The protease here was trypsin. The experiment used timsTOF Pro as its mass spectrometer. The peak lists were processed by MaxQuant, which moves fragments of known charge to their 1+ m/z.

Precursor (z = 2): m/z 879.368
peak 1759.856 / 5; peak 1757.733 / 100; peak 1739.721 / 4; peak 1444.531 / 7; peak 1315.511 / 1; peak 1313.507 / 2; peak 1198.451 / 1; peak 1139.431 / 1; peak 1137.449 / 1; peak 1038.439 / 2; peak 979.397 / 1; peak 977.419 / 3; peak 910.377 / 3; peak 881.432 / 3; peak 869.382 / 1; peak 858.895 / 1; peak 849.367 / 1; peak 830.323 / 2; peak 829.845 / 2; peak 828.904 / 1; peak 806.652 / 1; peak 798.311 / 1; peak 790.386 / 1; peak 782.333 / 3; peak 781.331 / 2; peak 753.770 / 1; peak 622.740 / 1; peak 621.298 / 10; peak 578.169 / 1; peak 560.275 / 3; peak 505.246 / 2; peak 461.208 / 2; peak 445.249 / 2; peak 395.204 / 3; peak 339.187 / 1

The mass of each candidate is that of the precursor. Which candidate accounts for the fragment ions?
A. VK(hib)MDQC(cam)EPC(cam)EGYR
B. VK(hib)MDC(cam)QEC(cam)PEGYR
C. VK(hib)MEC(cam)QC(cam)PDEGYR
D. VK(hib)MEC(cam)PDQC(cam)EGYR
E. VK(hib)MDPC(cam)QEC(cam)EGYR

Choose B, VK(hib)MDC(cam)QEC(cam)PEGYR. Matched b and y fragment ions: 10 for A, 13 for B, 5 for C, 5 for D and 7 for E.

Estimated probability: 0.90
Peak identities: 395.204 (y3 +GYR), 621.298 (y5 +PE), 781.331 (y6 +C(cam)), 910.377 (y7 +E), 1038.439 (y8 +Q), 1198.451 (y9 +C(cam)), 1313.507 (y10 +D), 1444.531 (y11 +M), 829.845 (y12++ +K(hib)), 445.249 (b3 +VK(hib)M), 560.275 (b4 +D), 977.419 (b7 +C(cam)QE), 1137.449 (b8 +C(cam)), 1757.733 (parent), 461.208 (int(K(hib)MD)), 578.169 (int(C(cam)QEC(cam)))